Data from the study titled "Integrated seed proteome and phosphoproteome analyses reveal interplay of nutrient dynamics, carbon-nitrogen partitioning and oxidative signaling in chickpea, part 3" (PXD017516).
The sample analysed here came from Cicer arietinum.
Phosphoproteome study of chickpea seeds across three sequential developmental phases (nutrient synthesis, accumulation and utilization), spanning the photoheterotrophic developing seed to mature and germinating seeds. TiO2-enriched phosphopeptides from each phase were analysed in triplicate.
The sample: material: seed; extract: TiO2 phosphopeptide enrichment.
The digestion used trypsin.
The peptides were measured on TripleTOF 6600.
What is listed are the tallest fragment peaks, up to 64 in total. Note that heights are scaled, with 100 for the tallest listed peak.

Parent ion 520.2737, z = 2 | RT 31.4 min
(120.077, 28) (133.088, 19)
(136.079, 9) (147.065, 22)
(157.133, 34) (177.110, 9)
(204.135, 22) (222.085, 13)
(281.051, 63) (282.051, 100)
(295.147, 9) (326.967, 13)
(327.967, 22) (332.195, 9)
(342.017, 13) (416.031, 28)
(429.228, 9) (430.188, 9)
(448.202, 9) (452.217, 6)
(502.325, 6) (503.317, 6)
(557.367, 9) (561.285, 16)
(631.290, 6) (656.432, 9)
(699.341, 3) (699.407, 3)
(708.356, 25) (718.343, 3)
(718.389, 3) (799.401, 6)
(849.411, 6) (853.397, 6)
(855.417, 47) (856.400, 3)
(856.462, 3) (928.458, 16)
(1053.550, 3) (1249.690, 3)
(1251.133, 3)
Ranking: {"AIFFIEDGK": "very likely"}
Formula: C50H74N10O14 | Calculated mass: 1038.5386 Da | Precursor error: -5.5 ppm | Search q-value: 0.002 | Protein match: Translation machinery-associated protein 22 (LOC101503115, A0A1S2XEC7) | Residues: 180-188 | Taxon: Cicer arietinum | Residues whose order the peaks leave open: A1-I2, E6-D7, G8-K9
Fragment annotation: 157.133: a2, 204.135: y2, 332.195: b3, 430.188: y4-H2O, 448.202: y4, 561.285: y5, 708.356: y6, 855.417: y7